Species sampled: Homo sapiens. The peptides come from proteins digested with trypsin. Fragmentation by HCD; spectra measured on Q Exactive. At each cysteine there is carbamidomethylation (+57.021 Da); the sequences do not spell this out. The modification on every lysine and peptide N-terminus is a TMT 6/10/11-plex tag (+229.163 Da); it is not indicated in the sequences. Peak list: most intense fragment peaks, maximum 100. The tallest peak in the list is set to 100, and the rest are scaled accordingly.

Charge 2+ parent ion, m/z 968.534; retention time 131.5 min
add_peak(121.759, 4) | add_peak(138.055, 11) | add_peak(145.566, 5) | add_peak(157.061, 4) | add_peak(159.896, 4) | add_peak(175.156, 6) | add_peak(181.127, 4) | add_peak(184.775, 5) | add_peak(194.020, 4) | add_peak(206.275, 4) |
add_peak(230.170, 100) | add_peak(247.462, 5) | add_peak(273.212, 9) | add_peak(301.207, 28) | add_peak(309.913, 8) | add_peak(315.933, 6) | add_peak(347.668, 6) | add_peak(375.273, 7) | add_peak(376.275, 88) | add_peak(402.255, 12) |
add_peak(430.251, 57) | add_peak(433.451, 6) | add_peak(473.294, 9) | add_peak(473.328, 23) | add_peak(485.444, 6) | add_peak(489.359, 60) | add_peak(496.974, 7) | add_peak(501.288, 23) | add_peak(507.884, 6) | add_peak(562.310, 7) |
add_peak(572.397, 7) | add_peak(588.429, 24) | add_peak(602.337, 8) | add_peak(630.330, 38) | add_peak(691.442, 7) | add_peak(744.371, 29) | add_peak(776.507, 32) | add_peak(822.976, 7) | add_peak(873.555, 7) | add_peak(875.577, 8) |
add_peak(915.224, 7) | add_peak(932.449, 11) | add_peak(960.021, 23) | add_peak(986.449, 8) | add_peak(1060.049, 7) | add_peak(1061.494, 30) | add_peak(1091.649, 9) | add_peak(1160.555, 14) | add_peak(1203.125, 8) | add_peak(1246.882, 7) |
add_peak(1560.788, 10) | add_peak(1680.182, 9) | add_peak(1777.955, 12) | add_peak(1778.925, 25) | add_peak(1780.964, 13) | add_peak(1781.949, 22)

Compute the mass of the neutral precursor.
It is 1935.053 Da, since (m/z − 1.00728) × 2 gives that value.

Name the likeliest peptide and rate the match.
{"AEAENTSEVSTVLK": "99%"}

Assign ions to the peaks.
230.170,tag ion
376.275,y1
489.359,y2
430.251,b2
630.330,b4
776.507,y5
1061.494,b8
744.371,b5
301.207,b1
588.429,y3
501.288,b3
960.021,prec-NH3++
1160.555,b9
402.255,a2
932.449,b7
1560.788,b13
1091.649,y8
273.212,a1
473.294,a3
875.577,y6
602.337,a4

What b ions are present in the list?
b1, b2, b3, b4, b5, b7, b8, b9 and b13.